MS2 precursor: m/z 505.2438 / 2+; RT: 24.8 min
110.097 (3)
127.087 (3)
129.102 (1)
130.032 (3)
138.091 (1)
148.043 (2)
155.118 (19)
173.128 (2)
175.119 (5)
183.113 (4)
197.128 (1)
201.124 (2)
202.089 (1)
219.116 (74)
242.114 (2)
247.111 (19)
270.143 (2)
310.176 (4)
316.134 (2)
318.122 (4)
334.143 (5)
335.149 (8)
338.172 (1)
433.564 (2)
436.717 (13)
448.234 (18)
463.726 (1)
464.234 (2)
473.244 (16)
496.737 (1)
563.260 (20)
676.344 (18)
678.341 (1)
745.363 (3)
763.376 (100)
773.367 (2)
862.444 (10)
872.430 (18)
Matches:
1) M(ox)VSLDIC(cam)R, 99%
Modifications: oxidation on M1 and carbamidomethylation on C7; Bonds covered: 7 of 7; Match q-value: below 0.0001; Observed mass: 1008.473 Da; Residues whose order the peaks leave open: none
Peak identities: y1 (175.12); y2 (335.15); y3 (448.23); y4 (563.26); y5 (676.34); y6 (763.38); y7 (862.44); b2 (247.11); b3 (334.14); y2-NH3 (318.12); y6-H2O (745.36); b2-CH4SO (183.11); b3-CH4SO (270.14); b3-H2O (316.13); a2 (219.12); parent-CH4SO^2 (473.24); internal-SL-CO (173.13); internal-SL (201.12)

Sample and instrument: Biological source: Homo sapiens. Conditions of this sample: material: cell lysate affinity pull-down. Proteins were cut into peptides with trypsin. Instrument: Q Exactive Plus, HCD.